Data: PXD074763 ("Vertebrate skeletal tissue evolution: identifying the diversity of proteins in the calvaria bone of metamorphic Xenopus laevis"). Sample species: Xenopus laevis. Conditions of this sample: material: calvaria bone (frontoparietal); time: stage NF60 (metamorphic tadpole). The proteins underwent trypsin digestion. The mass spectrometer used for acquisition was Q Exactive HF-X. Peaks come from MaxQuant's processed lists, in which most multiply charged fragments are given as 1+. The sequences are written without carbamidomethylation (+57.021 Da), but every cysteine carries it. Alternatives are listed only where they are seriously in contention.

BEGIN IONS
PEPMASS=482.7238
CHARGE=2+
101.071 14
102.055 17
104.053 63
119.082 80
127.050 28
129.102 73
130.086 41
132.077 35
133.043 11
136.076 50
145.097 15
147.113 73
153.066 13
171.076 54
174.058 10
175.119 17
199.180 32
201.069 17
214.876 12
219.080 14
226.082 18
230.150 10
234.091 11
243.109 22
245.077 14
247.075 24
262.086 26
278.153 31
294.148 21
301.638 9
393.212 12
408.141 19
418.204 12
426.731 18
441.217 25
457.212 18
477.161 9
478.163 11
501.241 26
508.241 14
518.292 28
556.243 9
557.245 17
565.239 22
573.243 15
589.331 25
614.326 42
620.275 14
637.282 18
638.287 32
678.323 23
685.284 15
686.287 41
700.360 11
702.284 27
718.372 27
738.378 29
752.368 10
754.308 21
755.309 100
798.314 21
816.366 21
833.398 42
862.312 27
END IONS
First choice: MDEASGNLK, probability 0.99
Calculated monoisotopic mass: 963.4331 Da
Bond coverage: 5 of 8
Order not shown by the fragments: S5-L8
Identified fragments:
* 147.113 = y1
* 518.292 = y5
* 589.331 = y6
* 718.372 = y7
* 833.398 = y8
* 247.075 = b2
* 129.102 = y1-18
* 130.086 = y1-17
* 700.360 = y7-18
* 816.366 = y8-17
* 219.080 = a2
* 102.055 = immonium E
* 104.053 = immonium M